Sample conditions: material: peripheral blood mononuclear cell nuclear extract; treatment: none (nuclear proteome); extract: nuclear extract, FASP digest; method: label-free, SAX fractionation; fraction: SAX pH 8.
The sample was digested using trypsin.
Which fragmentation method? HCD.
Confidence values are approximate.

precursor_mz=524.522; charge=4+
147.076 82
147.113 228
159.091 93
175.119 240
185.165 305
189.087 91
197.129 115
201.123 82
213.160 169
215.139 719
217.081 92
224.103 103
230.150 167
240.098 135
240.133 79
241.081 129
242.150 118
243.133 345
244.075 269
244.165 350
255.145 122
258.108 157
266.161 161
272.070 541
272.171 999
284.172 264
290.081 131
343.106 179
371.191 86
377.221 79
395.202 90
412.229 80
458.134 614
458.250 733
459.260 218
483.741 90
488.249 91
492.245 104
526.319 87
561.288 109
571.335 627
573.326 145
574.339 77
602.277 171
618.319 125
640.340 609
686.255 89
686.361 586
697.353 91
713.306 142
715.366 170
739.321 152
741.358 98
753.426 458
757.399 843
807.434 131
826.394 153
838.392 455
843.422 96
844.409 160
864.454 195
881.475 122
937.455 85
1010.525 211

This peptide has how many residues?
17 residues.

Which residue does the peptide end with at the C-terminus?
It is lysine (K).

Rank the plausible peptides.
- LESEKQELQEQLDLQHK	firm, 99%

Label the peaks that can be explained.
215.139 = a(2) | 640.340 = y(5) | 753.426 = y(6) | 243.133 = b(2) | 284.172 = y(2) | 147.113 = y(1) | 1010.525 = y(8) | 864.454 = y(7)-NH3 | 715.366 = b(6) | 266.161 = y(2)-H2O | 844.409 = b(7) | 826.394 = b(7)-H2O | 618.319 = y(15)^3 | 881.475 = y(7) | 561.288 = y(9)-NH3^2 | 697.353 = b(6)-H2O | 395.202 = y(3)-NH3 | 371.191 = int. QEL | 412.229 = y(3) | 377.221 = y(6)^2